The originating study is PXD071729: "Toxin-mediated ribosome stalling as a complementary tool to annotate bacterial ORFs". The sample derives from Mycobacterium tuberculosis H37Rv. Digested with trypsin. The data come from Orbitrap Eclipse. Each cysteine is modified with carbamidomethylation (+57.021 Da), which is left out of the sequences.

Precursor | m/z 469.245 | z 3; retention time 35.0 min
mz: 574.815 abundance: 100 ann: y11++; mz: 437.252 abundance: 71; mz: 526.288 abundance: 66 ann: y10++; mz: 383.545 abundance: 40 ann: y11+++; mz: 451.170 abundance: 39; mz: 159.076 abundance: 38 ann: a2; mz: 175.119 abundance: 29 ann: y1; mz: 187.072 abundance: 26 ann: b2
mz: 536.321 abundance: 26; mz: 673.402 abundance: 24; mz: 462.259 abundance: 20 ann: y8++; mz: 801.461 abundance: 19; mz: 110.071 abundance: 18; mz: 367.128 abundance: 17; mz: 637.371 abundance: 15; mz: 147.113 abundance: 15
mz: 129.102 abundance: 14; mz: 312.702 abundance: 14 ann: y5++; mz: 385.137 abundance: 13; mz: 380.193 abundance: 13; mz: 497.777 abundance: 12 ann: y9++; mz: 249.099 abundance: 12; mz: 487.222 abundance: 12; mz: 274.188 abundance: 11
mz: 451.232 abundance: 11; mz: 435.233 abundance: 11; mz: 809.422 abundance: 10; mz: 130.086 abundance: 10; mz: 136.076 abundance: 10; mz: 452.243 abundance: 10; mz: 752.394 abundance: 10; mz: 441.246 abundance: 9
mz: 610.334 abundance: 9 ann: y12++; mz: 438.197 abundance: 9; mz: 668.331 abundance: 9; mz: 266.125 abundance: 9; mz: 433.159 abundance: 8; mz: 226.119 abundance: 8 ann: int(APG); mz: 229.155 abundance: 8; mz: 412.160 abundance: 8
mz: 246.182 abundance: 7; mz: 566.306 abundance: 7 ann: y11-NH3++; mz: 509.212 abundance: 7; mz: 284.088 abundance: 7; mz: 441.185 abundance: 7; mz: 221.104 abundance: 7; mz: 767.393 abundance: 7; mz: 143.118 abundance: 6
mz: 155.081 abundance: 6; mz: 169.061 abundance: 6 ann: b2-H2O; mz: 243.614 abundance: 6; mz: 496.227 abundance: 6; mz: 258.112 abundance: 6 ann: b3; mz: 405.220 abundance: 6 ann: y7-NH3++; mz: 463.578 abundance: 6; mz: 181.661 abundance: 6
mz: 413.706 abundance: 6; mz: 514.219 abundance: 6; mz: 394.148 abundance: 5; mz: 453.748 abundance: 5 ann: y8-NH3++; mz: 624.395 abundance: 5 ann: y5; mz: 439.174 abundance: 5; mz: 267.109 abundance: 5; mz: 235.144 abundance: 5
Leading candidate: DAAPGAPSDRPVPR, 99%
Modified residues: none
Chemical formula: C59H96N20O20
Explained intensity: 42%
Taxon: Mycobacterium tuberculosis
Stretches of unproven order: D1-A2, P7-D9, R10-P13
Probably mixed in: EGDTVYVR [z=2] - 274.188 -> y2, 437.252 -> y3, 536.321 -> y4, 637.371 -> y5, 752.394 -> y6, 809.422 -> y7